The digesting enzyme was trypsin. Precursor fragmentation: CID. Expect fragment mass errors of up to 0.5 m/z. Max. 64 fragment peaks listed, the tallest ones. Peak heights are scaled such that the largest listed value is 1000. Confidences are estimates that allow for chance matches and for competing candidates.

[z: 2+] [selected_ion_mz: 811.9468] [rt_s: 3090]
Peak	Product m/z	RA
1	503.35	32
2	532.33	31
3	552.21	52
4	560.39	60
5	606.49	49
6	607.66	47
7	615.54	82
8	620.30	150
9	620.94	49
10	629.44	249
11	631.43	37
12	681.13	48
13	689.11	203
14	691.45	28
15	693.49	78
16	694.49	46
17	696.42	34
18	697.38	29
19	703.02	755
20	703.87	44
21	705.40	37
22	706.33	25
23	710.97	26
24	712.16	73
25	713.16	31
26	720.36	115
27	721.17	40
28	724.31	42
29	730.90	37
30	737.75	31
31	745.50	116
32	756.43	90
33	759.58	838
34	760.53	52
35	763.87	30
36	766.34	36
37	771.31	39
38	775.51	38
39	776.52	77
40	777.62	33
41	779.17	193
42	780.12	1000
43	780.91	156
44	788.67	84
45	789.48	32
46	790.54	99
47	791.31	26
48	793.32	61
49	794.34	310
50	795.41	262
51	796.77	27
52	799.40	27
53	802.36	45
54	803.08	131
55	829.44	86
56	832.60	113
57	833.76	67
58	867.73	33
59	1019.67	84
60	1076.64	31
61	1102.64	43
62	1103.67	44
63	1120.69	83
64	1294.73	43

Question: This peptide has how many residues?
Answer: Residues: 12.

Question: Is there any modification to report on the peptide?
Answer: Yes, specifically a TMT 6/10/11-plex tag on the N-terminus.

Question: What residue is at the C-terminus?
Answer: Serine, i.e. S.

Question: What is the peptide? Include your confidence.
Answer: (+229.16)-VHQVTPQTHFIS
ID confidence: confident, 99%
Also possible: -

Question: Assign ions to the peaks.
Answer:
y4	503.35
b9^2	629.44
b4	693.49
b4 isotope	694.49
b10^2	703.02
b11^2	759.58
b5-H2O	776.52
b5	794.34
precursor-H2O^2	803.08
y7	829.44
b7	1019.67
b8-H2O	1102.64
b8-NH3	1103.67
b8	1120.69
y11	1294.73

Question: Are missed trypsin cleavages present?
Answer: Zero missed sites.

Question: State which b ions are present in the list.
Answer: b4, b5, b7, b8, b9, b10 and b11.

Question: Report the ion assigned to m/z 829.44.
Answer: The ion y7 accounts for m/z 829.44: the last 7 residues (PQTHFIS), charge 1+.

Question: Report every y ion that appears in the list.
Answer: y4, y7 and y11.